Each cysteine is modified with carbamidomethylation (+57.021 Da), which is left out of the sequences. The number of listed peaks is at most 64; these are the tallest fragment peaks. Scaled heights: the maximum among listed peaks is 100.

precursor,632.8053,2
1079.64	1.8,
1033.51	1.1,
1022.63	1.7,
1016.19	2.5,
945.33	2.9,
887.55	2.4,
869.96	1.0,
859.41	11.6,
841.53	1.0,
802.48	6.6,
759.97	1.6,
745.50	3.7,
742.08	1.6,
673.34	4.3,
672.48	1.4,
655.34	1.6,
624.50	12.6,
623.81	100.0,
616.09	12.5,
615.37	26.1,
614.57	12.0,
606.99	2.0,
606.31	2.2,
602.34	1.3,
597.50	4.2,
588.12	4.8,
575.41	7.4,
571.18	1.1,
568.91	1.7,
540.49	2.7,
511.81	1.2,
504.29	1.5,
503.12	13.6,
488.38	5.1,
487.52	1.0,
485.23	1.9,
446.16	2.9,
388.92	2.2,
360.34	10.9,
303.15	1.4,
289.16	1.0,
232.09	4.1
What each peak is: [(232.09, "y2"), (360.34, "y4"), (446.16, "b5-NH3"), (488.38, "y5"), (503.12, "y11-H2O^2+ or b6-NH3"), (540.49, "y12^2+"), (575.41, "y6"), (615.37, "b7-H2O or y7-NH3"), (623.81, "p-H2O^2+"), (673.34, "b8-NH3"), (745.50, "y8"), (802.48, "y9"), (859.41, "y10"), (887.55, "b10-H2O")]
Peptide: QGGYGGLGSQGAGR (0.99)
Modifications: none | Share of listed intensity explained: 71% | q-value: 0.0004 | Observed mass: 1263.596 Da | Order not shown by the fragments: Q1-G2, G3-Y4, L7-G8, G11-A12, G13-R14

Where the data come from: Taxonomy: Trichonephila clavipes. The proteins had been digested by trypsin. Data were collected on LTQ Orbitrap. Expect fragment mass errors of up to 0.5 m/z.